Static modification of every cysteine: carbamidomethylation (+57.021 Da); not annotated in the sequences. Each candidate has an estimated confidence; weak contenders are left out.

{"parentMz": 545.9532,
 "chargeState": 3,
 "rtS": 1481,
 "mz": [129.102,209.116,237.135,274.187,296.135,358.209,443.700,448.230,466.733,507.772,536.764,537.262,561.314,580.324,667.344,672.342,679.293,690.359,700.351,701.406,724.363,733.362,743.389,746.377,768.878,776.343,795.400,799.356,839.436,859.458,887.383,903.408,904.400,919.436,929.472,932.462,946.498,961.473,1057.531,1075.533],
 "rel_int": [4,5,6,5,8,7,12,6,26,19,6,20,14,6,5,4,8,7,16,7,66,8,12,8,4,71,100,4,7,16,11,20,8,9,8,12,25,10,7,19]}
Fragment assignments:
  358.209 y3 +PNK
  701.406 y6 +TNK
  859.458 y8 +GT
  946.498 y9 +S
  1075.533 y10 +Q[Deamidated]
  700.351 y14²⁺
  768.878 y15²⁺ +H
  237.135 b2 +VH
  448.230 b5 +GPG
  561.314 b6 +I
  690.359 b7 +Q[Deamidated]
  129.102 y1-H2O
  929.472 y9-NH3
  1057.531 y10-H2O
  672.342 b7-H2O
Rank 1: VHGPGIQ[Deamidated]SGTTNKPNK, probability 99%
Modifications: deamidation on Q7
Monoisotopic mass: 1634.8376 Da
Precursor error: +0.1 ppm
Explained intensity: 25%
Backbone bonds with an ion: 8 of 15
From protein: Filamin-A (FLNA, P21333)
Location: 1360-1375
Taxon: Homo sapiens
Precursor neutral mass: 1634.838 Da

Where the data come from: Taxonomy: Homo sapiens. Sample conditions: material: synovial tissue biopsy; clinical group: rheumatoid arthritis, lymphoid pathotype; treatment: none (treatment-naive); extract: total proteome. Proteolysis: trypsin. The spectra were recorded on Q Exactive.